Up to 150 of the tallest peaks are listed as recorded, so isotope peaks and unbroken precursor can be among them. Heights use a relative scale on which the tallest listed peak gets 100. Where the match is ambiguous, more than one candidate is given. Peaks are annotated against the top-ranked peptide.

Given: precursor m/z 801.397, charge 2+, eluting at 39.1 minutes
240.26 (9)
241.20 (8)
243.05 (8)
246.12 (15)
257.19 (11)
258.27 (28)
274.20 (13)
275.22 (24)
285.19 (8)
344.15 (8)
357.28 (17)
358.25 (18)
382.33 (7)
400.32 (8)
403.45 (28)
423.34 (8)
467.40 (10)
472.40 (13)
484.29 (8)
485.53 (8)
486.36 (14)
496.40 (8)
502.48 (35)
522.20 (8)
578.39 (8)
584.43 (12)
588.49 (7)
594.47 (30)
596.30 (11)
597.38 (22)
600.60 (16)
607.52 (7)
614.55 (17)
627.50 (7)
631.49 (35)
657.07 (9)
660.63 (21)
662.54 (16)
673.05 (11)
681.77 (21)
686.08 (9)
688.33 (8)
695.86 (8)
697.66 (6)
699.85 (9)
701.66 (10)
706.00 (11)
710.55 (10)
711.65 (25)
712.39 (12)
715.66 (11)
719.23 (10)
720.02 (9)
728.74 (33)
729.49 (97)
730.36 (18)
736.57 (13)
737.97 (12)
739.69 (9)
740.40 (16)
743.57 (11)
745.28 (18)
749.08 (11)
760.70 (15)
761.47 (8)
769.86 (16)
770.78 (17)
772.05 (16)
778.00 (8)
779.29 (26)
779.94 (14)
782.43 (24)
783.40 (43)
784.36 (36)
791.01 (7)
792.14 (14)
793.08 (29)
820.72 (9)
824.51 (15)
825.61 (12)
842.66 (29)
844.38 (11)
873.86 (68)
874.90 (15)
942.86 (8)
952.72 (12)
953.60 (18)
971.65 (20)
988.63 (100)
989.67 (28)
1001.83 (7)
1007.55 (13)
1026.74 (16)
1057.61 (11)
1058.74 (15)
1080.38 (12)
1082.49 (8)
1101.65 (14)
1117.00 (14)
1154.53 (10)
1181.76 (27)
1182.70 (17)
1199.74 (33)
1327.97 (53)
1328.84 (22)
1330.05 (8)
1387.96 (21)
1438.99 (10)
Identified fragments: 258.27 y2-NH3; 275.22 y2; 403.45 y3; 485.53 y4-NH3; 486.36 b4; 502.48 y4; 596.30 b5-H2O; 597.38 b5-NH3; 614.55 b5 or y5-NH3; 631.49 y5; 681.77 y11^2+; 712.39 b6-NH3; 728.74 b12^2+; 729.49 b6; 730.36 b6 iso1; 743.57 y6-NH3; 760.70 y6; 824.51 b7-H2O; 842.66 b7; 873.86 y7; 874.90 y7 iso1; 953.60 b8-H2O; 971.65 b8; 988.63 y8; 989.67 y8 iso1; 1082.49 b9-H2O; 1117.00 y9; 1181.76 b10-H2O; 1199.74 b10; 1327.97 b11; 1328.84 b11 iso1
Peptide: (-17.03)-QEMNKDLEEVKQK (confidence 0.99)
Calculated monoisotopic mass: 1600.7767 Da | From protein: Apolipoprotein A-I (Apoa1, Q00623)

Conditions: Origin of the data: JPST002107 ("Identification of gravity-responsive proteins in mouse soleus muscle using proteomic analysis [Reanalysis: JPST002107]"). The sample under study is from Mus musculus. The digesting enzyme was trypsin. Acquired on LTQ Orbitrap Elite with CID. The fragment scans are low resolution (about ±0.5 m/z).